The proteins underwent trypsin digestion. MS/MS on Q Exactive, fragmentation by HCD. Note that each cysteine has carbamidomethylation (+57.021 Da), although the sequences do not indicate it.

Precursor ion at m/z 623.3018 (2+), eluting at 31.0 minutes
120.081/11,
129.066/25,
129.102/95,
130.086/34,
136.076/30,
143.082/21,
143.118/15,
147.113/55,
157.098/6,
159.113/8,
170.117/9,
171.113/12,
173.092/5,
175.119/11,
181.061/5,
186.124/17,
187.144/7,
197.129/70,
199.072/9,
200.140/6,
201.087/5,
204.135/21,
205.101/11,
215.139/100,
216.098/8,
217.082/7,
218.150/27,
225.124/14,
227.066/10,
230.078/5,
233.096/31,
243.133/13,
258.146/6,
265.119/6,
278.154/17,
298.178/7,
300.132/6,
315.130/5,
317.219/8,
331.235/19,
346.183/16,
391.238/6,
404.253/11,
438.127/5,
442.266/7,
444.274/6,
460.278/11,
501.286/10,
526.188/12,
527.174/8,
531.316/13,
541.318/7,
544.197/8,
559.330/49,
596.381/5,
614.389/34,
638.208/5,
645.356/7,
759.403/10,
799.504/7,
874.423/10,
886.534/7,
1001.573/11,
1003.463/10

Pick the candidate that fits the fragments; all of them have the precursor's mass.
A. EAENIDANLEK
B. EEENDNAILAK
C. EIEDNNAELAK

C, which is EIEDNNAELAK.

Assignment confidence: 99%
Assignments:
147.113  y1
218.150  y2
331.235  y3
460.278  y4
531.316  y5
645.356  y6
759.403  y7
874.423  y8
1003.463  y9
243.133  b2
129.102  y1-H2O
130.086  y1-NH3
200.140  y2-H2O
442.266  y4-H2O
225.124  b2-H2O
215.139  a2
300.132  int(NNA)
315.130  int(NAE)